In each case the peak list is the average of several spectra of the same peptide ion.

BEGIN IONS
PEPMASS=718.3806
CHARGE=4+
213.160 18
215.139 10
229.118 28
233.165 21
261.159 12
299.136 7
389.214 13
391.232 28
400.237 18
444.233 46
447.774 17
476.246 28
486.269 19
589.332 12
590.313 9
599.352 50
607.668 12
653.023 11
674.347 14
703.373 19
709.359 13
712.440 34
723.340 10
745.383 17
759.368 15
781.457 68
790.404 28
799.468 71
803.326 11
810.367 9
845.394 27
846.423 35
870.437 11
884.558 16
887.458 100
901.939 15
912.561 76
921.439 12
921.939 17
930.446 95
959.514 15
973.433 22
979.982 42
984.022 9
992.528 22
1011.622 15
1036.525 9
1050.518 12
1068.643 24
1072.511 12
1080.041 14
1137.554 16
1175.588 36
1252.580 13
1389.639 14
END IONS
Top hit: RVTELLSLVGLGDKHDSYPSNLSGGQK
Assignment confidence: almost certain
Molecular formula: C124H204N36O42; Theoretical neutral mass: 2869.4934 Da; Matched intensity: 72%; Protein: Methionine import ATP-binding protein MetN (metN, P30750); Species: Escherichia coli
Annotation: [(213.160, "LV internal"), (299.136, "PSN internal"), (389.214, "y4"), (391.232, "b7-18^2+"), (400.237, "b7^2+"), (444.233, "y9^2+"), (447.774, "b8-18^2+"), (476.246, "y5"), (486.269, "b4"), (589.332, "y6"), (599.352, "b5"), (607.668, "b17^3+"), (703.373, "y7"), (712.440, "b6"), (759.368, "y14^2+"), (781.457, "b7-18"), (790.404, "y8"), (799.468, "b7"), (845.394, "y16^2+"), (870.437, "y9-17"), (887.458, "y9"), (901.939, "y17^2+"), (921.439, "y18-18^2+"), (921.939, "y18-17^2+"), (930.446, "y18^2+"), (979.982, "y19^2+"), (984.022, "b18-17^2+"), (992.528, "b18^2+"), (1011.622, "b9"), (1036.525, "y20^2+"), (1050.518, "y10"), (1068.643, "b10"), (1080.041, "y21^2+"), (1137.554, "y11"), (1252.580, "y12"), (1389.639, "y13")]

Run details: Sample from Escherichia coli. Fragmentation technique: HCD.